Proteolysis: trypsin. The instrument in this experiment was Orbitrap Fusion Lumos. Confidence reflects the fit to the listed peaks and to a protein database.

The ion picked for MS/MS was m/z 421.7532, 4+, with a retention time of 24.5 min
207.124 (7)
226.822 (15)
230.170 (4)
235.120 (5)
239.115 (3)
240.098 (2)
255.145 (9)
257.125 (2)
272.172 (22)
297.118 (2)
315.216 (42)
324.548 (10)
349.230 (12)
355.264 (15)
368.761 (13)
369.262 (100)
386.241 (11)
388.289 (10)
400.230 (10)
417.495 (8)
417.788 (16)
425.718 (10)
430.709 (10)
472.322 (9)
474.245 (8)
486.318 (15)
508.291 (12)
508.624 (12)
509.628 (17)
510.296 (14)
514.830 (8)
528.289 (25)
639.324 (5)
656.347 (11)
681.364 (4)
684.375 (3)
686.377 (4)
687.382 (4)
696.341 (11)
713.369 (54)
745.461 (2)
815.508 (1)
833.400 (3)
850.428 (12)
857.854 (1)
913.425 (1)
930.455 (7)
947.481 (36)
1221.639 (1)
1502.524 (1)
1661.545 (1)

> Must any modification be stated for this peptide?
Yes. The peptide carries the following: a TMTpro tag on the N-terminus and a TMTpro tag on K1.

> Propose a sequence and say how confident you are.
1) [TMTpro]-K[TMTpro]PHGQQQPR - secure, 99%

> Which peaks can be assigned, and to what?
207.124,internal-PH-CO
235.120,internal-PH
255.145,y2-NH3
257.125,internal-QQ
272.172,y2
324.548,b3 3+
369.262,b1 2+
386.241,b5 3+
400.230,y3
417.495,precursor-NH3 4+
417.788,b2 2+
425.718,y7 2+
474.245,y8 2+
486.318,b3 2+
514.830,b4 2+
528.289,y4
639.324,y5-NH3
656.347,y5
696.341,y6-NH3
713.369,y6
833.400,y7-NH3
850.428,y7
930.455,y8-NH3
947.481,y8

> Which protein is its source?
ATP-dependent RNA helicase (rhlB, Q6MHS8), residues 511 to 519.